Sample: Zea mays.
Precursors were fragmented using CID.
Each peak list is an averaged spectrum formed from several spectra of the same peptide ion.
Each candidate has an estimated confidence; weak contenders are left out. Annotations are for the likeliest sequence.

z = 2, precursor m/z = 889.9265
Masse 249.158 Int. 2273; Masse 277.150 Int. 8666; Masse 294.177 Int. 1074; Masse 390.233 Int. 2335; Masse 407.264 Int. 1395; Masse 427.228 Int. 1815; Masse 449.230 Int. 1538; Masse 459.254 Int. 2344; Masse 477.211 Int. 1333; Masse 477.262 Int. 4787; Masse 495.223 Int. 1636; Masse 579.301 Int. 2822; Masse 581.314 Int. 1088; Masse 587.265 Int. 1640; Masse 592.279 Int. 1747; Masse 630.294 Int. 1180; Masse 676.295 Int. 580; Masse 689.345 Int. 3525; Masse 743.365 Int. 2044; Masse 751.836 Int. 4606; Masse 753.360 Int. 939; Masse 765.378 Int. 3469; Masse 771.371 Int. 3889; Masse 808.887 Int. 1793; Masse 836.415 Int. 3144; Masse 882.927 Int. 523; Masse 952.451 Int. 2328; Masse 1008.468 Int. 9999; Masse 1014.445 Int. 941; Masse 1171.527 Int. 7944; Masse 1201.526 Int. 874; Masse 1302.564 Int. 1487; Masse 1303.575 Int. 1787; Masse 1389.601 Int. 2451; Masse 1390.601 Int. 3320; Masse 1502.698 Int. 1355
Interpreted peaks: 249.158 a2 | 277.150 b2 | 294.177 y2 | 390.233 b3 | 407.264 y3 | 459.254 b4-H2O | 477.262 b4 | 495.223 internal LSMY | 579.301 y5 | 743.365 a6 | 751.836 y13++ | 753.360 b6-H2O | 765.378 y6 | 771.371 b6 | 836.415 y7 | 1008.468 y9 | 1014.445 b9 | 1171.527 y10 | 1302.564 y11 | 1303.575 y11 iso1 | 1389.601 y12 | 1390.601 y12 iso1 | 1502.698 y13
Sequence: YLLSMYGN[Deamidated]AWGDLFK
Confidence: 0.99
Calculated mass: 1777.8385 Da; Share of listed intensity explained: 79%; Residues whose order the peaks leave open: Y1-L2, G7-N8, G11-D12, F14-K15